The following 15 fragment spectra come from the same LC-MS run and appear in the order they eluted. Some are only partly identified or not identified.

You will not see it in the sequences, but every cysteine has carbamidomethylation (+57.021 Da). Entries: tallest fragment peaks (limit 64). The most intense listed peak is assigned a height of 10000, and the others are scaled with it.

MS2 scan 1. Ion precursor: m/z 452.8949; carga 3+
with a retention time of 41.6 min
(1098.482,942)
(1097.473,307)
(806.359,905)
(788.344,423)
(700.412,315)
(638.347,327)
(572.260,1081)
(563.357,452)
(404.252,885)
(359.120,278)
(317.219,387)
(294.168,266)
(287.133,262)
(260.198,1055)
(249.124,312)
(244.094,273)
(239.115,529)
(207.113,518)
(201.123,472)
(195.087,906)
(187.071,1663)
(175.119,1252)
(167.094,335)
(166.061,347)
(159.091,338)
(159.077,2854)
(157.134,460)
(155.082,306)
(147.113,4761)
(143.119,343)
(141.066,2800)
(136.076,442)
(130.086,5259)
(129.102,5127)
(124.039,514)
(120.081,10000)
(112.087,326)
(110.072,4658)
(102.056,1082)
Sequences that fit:
1) HRYDFSFSGLK	0.99
Labelled peaks:
110.072,imm H
112.087,imm R-NH3
120.081,imm F
129.102,y1-H2O+
130.086,y1-NH3+
136.076,imm Y
147.113,y1+
260.198,y2+
294.168,b2+
317.219,y3+
404.252,y4+
572.260,b4+
638.347,y6+
788.344,b6-H2O+
806.359,b6+
1097.473,b9+

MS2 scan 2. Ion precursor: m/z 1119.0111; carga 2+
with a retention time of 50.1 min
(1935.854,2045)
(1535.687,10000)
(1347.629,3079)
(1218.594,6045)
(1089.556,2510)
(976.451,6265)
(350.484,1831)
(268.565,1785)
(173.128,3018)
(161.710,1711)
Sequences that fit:
1) TVTGEDVGMEELGGAYTHNTR	0.90
Labelled peaks:
173.128,a2+
976.451,y9+
1089.556,y10+
1218.594,y11+
1347.629,y12+
1535.687,y14+
1935.854,y18+

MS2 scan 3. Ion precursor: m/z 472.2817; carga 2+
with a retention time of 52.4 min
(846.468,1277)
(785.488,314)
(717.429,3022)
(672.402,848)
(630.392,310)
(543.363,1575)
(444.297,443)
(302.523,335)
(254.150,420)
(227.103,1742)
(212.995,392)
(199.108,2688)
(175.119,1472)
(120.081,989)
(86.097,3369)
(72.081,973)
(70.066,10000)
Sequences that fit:
1) ASLEVVLGR	0.99
Labelled peaks:
72.081,imm V
86.097,imm L/I
175.119,y1+
254.150,b3-H2O+
444.297,y4+
543.363,y5+
672.402,y6+
785.488,y7+

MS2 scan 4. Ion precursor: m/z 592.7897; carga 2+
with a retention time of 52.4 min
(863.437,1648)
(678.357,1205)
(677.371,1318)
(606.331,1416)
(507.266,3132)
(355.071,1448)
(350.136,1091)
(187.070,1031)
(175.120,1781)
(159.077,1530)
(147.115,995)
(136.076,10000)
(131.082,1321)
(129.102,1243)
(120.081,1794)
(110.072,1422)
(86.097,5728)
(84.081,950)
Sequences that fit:
1) SAYDAAVGAFGR	0.99
Labelled peaks:
120.081,imm F
131.082,a2+
136.076,imm Y
159.077,b2+
175.120,y1+
187.070,DA internal
350.136,AYD internal
507.266,y5+
606.331,y6+
677.371,y7+
863.437,y9+

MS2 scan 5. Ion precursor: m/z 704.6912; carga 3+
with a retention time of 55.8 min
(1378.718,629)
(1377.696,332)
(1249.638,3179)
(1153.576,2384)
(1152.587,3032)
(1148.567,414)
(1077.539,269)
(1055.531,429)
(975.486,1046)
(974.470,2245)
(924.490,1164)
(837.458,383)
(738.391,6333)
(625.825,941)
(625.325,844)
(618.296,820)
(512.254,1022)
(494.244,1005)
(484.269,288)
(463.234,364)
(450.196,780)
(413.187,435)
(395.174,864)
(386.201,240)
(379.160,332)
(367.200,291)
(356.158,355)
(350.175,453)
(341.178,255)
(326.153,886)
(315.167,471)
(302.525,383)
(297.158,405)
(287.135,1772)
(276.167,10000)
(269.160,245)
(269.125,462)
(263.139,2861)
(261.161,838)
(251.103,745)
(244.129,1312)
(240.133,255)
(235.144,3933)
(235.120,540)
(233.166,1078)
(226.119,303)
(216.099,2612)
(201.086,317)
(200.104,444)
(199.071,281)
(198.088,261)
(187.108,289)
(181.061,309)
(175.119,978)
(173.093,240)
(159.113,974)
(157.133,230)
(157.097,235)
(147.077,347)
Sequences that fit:
1) VYSQASVGAPPMSVPHLDTR	0.99
Labelled peaks:
157.097,VG internal
159.113,SV-CO internal
175.119,y1+
187.108,SV internal
198.088,SQ-H2O internal
200.104,QA internal
216.099,SQ internal
226.119,GAP internal
235.120,PH internal
235.144,a2+
244.129,y4-NH3++
251.103,YS internal
263.139,b2+
269.125,SQA-H2O internal
276.167,y2+
287.135,SQA internal
315.167,ASVG internal
326.153,PPM internal
350.175,b3+
379.160,YSQ internal
386.201,QASV internal
413.187,PPMS internal
450.196,YSQA internal
463.234,PHLD internal
512.254,PPMSV internal
618.296,b6-H2O+
625.325,y11++
625.825,y11++ 13C
738.391,y6+
837.458,y7+
924.490,y8+
1055.531,y9+
1152.587,y10+
1249.638,y11+
1377.696,y13+

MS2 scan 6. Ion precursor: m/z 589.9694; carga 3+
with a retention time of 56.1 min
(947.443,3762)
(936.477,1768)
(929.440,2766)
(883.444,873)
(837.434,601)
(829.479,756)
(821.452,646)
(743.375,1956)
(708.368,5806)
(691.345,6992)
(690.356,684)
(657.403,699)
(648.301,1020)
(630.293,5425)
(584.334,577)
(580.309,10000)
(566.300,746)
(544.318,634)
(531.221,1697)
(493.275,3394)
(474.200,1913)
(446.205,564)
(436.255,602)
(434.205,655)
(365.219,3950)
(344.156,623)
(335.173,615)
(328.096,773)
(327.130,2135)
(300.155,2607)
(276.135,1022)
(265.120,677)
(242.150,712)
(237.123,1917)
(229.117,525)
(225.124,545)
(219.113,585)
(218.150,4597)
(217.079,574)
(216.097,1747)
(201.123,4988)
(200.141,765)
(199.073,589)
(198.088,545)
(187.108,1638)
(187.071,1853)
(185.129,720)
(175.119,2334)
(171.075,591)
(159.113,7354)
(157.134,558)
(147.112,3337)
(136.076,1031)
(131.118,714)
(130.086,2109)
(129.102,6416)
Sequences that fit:
1) ESM[+15.9949]KGVLADIQSGAFAK	0.99
Labelled peaks:
129.102,y1-H2O+
130.086,y1-NH3+
147.112,y1+
157.134,LA-CO internal
185.129,LA internal
187.071,AD internal
198.088,QS-H2O internal
199.073,b2-H2O+
200.141,y2-H2O+
201.123,y2-NH3+
216.097,QS internal
217.079,b2+
218.150,y2+
219.113,AF internal
229.117,DI internal
242.150,IQ internal
276.135,M[+15.9949]K internal
300.155,LAD internal
344.156,QSGA internal
365.219,y3+
436.255,y4+
474.200,b4-H2O+
493.275,y5+
531.221,b5-H2O+
580.309,y6+
630.293,b6-H2O+
648.301,b6+
690.356,y7-H2O+
691.345,y7-NH3+
708.368,y7+
743.375,b7-H2O+
821.452,y8+
929.440,b9-H2O+
936.477,y9+
947.443,b9+

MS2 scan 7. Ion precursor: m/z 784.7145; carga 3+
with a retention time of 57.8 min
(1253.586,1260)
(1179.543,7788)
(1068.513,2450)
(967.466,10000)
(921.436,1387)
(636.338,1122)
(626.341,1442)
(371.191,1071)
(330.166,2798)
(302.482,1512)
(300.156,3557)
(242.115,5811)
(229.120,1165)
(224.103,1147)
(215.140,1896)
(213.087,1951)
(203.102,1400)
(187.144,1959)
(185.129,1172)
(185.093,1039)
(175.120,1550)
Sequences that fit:
1) ASTLDLAALTTDPDPEDEGKHR	0.60
Labelled peaks:
175.120,y1+
185.093,DP-CO internal
185.129,LA internal
187.144,TL-CO internal
203.102,TT internal
213.087,DP internal
215.140,TL internal
229.120,LD internal
242.115,b3-H2O+
300.156,DLA internal
330.166,TLD internal
371.191,y6++
626.341,y5+
967.466,y8+
1179.543,y10+

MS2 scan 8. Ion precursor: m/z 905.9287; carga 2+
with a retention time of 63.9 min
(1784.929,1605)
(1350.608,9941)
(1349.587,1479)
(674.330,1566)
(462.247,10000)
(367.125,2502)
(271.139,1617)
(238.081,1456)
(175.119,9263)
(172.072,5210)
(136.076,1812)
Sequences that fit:
1) GNVETFFGERPDTWR	0.90
Labelled peaks:
172.072,b2+
175.119,y1+
271.139,b3+
462.247,y3+
674.330,y5+
1349.587,b12+

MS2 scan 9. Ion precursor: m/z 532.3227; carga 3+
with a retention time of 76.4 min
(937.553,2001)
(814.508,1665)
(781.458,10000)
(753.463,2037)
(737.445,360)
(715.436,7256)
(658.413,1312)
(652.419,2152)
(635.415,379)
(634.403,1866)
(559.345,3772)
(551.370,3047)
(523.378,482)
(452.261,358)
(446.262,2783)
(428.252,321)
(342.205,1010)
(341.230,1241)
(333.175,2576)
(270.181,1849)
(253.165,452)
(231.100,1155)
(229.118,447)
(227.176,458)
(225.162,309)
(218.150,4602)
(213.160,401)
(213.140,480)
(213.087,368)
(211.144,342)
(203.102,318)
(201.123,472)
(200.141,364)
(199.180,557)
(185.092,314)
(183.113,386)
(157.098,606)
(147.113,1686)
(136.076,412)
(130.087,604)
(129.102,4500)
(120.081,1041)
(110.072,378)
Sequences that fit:
1) LRAPLTEVGVLLDAK	0.99
Labelled peaks:
129.102,y1-H2O+
130.087,y1-NH3+
147.113,y1+
157.098,VG internal
199.180,LL-CO internal
200.141,y2-H2O+
201.123,y2-NH3+
203.102,TE-CO internal
211.144,PL internal
213.087,TE-H2O internal
213.160,VL internal
218.150,y2+
227.176,LL internal
229.118,EV internal
231.100,TE internal
253.165,b2-NH3+
270.181,GVL internal
333.175,y3+
341.230,b3+
342.205,LLD internal
428.252,y4-H2O+
446.262,y4+
551.370,b5+
559.345,y5+
634.403,b6-H2O+
652.419,b6+
658.413,y6+
715.436,y7+
753.463,a7+
781.458,b7+
814.508,y8+
937.553,b9+

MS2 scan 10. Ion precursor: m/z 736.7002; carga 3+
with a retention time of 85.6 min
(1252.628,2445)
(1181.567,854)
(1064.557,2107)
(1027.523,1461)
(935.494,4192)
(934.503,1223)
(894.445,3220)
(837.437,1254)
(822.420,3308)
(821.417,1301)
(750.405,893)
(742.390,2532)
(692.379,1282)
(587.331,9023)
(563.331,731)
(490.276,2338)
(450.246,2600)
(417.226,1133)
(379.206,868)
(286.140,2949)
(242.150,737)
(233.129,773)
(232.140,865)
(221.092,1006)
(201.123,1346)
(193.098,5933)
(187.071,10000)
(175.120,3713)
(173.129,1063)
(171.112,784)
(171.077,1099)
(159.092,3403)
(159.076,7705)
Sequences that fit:
1) DAVPYRPLDWTGSYPPAFR	0.99
Labelled peaks:
159.076,a2+
159.092,imm W
171.112,AV internal
175.120,y1+
187.071,b2+
286.140,b3+
417.226,PYR internal
490.276,y4+
587.331,y5+
742.390,PYRPLD internal
750.405,y6+
837.437,y7+
894.445,y8+
1027.523,b9+
1181.567,y10+

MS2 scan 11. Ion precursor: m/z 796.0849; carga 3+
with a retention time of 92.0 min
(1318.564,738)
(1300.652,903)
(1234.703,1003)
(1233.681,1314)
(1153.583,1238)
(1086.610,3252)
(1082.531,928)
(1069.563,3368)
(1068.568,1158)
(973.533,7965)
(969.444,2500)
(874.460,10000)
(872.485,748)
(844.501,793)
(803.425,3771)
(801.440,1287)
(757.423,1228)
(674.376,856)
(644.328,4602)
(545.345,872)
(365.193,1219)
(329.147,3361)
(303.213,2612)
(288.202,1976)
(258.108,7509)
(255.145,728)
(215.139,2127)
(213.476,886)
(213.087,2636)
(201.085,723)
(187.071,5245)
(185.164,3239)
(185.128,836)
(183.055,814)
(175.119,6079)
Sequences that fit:
1) LNHM[+15.9949]QSLELAFLVAEELEKR	0.99
Labelled peaks:
175.119,y1+
185.128,LA internal
201.085,AE internal
303.213,y2+
365.193,b3+
545.345,y4+
674.376,y5+
803.425,y6+
874.460,y7+
969.444,b8+
973.533,y8+
1082.531,b9+
1086.610,y9+
1233.681,y10+
1300.652,b11+
Another precursor seems to contribute: DAAAIDDADKTDDPDVLPWWR (3+, m/z 795.70): b2+ 187.071, b3+ 258.108, b4+ 329.147, y4+ 644.328, y8+ 1068.568

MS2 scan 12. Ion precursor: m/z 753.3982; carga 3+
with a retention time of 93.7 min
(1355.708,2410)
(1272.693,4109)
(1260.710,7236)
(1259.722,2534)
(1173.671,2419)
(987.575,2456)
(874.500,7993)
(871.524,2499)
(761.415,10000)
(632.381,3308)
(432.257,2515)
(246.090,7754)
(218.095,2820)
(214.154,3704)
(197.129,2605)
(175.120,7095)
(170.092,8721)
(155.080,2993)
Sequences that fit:
1) QLLFEHAM[+15.9949]PGMLLETVSGIR	0.80
2) QLLFEHAMPGM[+15.9949]LLETVSGIR	0.05
Labelled peaks, taking the likeliest candidate:
155.080,PG internal
175.120,y1+
214.154,a2+
432.257,y4+
632.381,y6+
761.415,y7+
874.500,y8+
987.575,y9+
1272.693,y12+

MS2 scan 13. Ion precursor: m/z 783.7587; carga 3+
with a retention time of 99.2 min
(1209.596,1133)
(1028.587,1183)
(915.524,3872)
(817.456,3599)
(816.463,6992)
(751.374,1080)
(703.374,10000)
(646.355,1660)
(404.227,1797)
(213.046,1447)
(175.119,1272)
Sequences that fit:
1) VGHAGTLDPMATGLLVIGIEGATR	0.90
Labelled peaks:
175.119,y1+
404.227,y4+
646.355,y6+
703.374,y7+
751.374,b8+
816.463,y8+
915.524,y9+

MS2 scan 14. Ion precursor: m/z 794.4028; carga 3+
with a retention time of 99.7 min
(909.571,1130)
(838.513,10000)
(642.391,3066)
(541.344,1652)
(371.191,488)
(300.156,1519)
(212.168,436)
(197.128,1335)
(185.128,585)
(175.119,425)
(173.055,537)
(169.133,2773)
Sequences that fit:
1) ALDALDGSWEIGDEAPVTGPIVR	0.90
Labelled peaks:
169.133,PV-CO internal
173.055,DG internal
175.119,y1+
185.128,b2+
197.128,PV internal
300.156,b3+
371.191,b4+
541.344,y5+
642.391,y6+
838.513,y8+

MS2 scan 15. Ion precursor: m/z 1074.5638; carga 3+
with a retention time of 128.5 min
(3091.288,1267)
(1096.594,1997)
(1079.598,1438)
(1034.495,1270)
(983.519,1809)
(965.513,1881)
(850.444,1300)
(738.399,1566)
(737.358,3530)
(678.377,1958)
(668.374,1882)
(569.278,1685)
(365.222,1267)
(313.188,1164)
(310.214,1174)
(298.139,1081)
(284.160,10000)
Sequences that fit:
1) AIQAGQVDTVLPAPVWADPAEAPIVVEEAPAP	0.60
Labelled peaks:
284.160,y3+
298.139,PAE internal
310.214,VLP internal
313.188,b3+
365.222,PAPV internal
668.374,b7+
965.513,b10-H2O+
983.519,b10+
1096.594,b11+

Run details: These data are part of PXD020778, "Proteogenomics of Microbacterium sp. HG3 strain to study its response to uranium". Biological source: Microbacterium sp. The sample: strain: HG3. For digestion, trypsin was used. Acquisition instrument: Q Exactive HF.